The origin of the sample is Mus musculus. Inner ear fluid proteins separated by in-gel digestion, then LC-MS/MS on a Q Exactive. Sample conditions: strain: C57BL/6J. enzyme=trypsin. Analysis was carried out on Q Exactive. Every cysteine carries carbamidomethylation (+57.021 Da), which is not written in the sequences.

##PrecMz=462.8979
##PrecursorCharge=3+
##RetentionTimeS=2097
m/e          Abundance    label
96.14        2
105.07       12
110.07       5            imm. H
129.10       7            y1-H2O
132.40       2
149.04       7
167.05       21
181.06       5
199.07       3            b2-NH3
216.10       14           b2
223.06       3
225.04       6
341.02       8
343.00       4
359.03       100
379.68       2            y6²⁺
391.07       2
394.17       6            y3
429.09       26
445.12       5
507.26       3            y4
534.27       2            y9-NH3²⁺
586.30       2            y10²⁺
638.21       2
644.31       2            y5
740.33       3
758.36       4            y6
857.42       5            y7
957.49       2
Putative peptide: SQSQVVNHICSK, secure, 99%
Mods: only the fixed ones | Chemical formula: C56H95N19O20S | Mass error: -0.2 ppm | Backbone bonds with an ion: 6 of 11